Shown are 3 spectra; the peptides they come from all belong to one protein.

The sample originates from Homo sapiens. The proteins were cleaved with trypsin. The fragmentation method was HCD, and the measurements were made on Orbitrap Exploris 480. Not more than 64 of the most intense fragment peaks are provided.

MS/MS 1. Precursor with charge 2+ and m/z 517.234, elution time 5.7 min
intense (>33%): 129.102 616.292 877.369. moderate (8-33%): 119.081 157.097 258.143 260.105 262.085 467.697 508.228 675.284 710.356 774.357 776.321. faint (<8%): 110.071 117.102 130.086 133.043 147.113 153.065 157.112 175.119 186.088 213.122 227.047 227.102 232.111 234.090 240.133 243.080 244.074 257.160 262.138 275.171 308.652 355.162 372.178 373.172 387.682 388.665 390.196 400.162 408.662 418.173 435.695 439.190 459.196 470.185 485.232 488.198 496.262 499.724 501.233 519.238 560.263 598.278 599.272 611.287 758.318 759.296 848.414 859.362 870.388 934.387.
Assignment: GVTC(+57.02)PEQDK [99%]
Peak annotations:
- 129.10: a2
- 130.09: y1-NH3
- 133.04: immonium C(cam)
- 147.11: y1
- 157.10: b2
- 227.10: int PE
- 234.09: int TC(+57.02)-CO
- 240.13: b3-H2O
- 244.07: int TC(+57.02)-H2O
- 258.14: b3
- 262.09: int TC(+57.02)
- 262.14: y2
- 308.65: y5 2+
- 355.16: int PEQ
- 373.17: y3-NH3
- 388.67: y6 2+
- 390.20: y3
- 400.16: b4-H2O
- 418.17: b4
- 439.19: y7 2+
- 470.19: int PEQD
- 501.23: y4-H2O
- 508.23: p-H2O 2+
- 519.24: y4
- 598.28: y5-H2O
- 599.27: y5-NH3
- 616.29: y5
- 758.32: y6-H2O
- 759.30: y6-NH3
- 776.32: y6
- 859.36: y7-H2O
- 877.37: y7

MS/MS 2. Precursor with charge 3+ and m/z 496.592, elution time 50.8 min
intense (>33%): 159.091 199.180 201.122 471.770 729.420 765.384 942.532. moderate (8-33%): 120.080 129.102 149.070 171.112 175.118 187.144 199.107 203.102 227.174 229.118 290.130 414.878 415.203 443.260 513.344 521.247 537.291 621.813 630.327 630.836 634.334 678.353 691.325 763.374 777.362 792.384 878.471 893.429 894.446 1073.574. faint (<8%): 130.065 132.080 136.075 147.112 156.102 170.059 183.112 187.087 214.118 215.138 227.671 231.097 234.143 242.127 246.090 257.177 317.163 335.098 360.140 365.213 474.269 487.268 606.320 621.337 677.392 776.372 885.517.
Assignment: DIWMGGVSEPLKR [99%]
Peak annotations:
- 159.09: immonium W
- 175.12: y1
- 201.12: a2
- 214.12: int GGV
- 229.12: b2
- 246.09: int MGG
- 257.18: y4 2+
- 365.21: y6 2+
- 443.26: y8 2+
- 471.77: y9 2+
- 513.34: y4
- 537.29: y10 2+
- 621.81: y11-NH3 2+
- 630.33: y11 2+
- 678.35: y12-NH3 2+
- 729.42: y6
- 885.52: y8
- 942.53: y9
- 1073.57: y10

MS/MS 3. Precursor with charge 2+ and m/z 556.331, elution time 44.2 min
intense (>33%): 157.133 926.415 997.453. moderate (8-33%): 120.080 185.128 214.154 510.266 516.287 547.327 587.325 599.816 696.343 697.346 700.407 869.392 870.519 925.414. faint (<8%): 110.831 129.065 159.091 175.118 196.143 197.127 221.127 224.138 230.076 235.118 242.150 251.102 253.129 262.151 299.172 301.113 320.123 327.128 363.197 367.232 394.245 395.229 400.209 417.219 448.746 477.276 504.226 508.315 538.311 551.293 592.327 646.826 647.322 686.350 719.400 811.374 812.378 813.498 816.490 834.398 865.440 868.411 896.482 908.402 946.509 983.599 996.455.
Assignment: QLGLLAVNQR [99%]
Peak annotations:
- 175.12: y1
- 214.15: a2
- 224.14: b2-H2O
- 242.15: b2
- 299.17: b3
- 394.25: b4-H2O
- 395.23: b4-NH3
- 417.22: y3
- 508.32: b5-NH3
- 516.29: y4
- 547.33: p-H2O 2+
- 587.33: y5
- 700.41: y6
- 813.50: y7
- 870.52: y8
- 983.60: y9

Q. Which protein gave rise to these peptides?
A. Myeloperoxidase (MPO, P05164).

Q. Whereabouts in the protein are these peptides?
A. GVTCPEQDK (164-172), QLGLLAVNQR (359-368), DIWMGGVSEPLKR (641-653).

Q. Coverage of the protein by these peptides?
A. The sequence coverage is 32 of 745 residues, equal to 4%.